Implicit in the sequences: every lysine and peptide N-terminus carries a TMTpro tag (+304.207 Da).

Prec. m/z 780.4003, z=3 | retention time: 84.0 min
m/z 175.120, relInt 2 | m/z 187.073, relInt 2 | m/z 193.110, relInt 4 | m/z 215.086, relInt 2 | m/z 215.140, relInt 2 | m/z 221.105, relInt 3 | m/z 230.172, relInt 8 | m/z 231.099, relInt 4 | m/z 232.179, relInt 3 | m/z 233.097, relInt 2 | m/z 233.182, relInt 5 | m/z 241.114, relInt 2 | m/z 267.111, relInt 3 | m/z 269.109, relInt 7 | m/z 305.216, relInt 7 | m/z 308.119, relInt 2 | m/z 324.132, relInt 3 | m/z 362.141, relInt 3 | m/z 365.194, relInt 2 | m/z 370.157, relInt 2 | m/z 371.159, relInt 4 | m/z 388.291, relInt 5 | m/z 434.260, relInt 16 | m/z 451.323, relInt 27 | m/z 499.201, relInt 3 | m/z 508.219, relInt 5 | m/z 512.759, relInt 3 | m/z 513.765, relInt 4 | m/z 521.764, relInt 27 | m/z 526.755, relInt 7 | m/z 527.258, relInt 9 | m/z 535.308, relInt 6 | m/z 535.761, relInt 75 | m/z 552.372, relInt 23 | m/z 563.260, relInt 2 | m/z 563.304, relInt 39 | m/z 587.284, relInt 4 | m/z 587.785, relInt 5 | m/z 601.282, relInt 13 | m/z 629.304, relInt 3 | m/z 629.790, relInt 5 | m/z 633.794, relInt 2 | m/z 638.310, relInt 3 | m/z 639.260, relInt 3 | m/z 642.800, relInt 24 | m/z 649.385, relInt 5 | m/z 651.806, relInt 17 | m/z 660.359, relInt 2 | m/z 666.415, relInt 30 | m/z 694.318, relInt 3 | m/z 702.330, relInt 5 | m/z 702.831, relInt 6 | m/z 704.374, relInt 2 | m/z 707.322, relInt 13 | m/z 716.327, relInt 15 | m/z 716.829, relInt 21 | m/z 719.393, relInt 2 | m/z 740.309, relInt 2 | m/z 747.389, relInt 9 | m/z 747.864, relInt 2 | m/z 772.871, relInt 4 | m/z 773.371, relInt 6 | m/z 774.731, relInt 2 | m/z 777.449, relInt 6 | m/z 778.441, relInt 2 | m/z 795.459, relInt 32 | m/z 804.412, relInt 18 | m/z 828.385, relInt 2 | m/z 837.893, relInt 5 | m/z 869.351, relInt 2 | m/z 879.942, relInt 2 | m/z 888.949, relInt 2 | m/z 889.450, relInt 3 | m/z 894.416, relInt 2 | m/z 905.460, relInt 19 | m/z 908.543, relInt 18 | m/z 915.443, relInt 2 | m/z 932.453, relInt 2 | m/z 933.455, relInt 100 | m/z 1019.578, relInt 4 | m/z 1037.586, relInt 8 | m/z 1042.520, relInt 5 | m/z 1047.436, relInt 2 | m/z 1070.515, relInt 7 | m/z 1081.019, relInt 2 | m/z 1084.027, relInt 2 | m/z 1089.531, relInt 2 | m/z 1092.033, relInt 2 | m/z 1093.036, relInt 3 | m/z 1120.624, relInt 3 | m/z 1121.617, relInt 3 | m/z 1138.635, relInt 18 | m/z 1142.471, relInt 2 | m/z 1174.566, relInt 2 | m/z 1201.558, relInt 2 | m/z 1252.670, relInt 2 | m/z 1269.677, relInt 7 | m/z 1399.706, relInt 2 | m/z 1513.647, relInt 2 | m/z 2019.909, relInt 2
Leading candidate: EEPSGEHMTELENTK [near certain, 99%]
Modifications: only the fixed ones
Chemical formula: C86[13C]14H161N21[15N]4O36S
Share of listed intensity explained: 82%
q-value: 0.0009
Protein match: Calcium uniporter regulatory subunit MCUb, mitochondrial (Mcub, Q810S1)
Organism: Mus musculus
Residues whose order the peaks leave open: none
Peak annotations: [(933.46, "b6"), (535.76, "b7^2"), (563.30, "b2"), (795.46, "y4"), (666.42, "y3"), (451.32, "y1"), (642.80, "b9-H2O^2"), (552.37, "y2"), (716.83, "b10^2 isotope"), (905.46, "a6"), (1138.64, "y7"), (804.41, "b5"), (908.54, "y5"), (651.81, "b9^2"), (434.26, "b1"), (716.33, "b10^2"), (601.28, "b8^2"), (707.32, "b10-H2O^2"), (747.39, "b4"), (527.26, "b7-H2O^2 isotope"), (1037.59, "y6"), (1070.52, "b7"), (526.76, "b7-H2O^2"), (1269.68, "y8"), (305.22, "intact tag"), (269.11, "internal HM"), (777.45, "y4-H2O"), (773.37, "b11^2 isotope"), (535.31, "a2"), (1042.52, "a7"), (649.39, "y3-NH3"), (508.22, "internal PSGEH"), (371.16, "internal EPSG"), (772.87, "b11^2"), (231.10, "internal TE"), (1019.58, "y6-H2O"), (1121.62, "y7-NH3"), (362.14, "internal MTE"), (267.11, "internal EH"), (499.20, "internal EHMT"), (889.45, "y13^2 isotope"), (639.26, "internal PSGEHM"), (324.13, "internal GEH"), (1120.62, "y7-H2O"), (1201.56, "b8"), (915.44, "b6-H2O"), (894.42, "b13^2"), (660.36, "b3"), (187.07, "internal GE"), (233.10, "internal MT"), (719.39, "a4"), (215.09, "internal MT-H2O"), (241.11, "internal HM-CO"), (774.73, "parent-NH3^3"), (888.95, "y13^2"), (828.39, "b12-H2O^2"), (879.94, "y13-H2O^2"), (370.16, "internal HMT")]

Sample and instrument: Sample origin: Mus musculus. Conditions of this sample: run type: fraction series; material: hippocampus; fraction: 14. Protein cleavage by trypsin. Peptides were fragmented with HCD and the spectra were recorded on Orbitrap Exploris 480.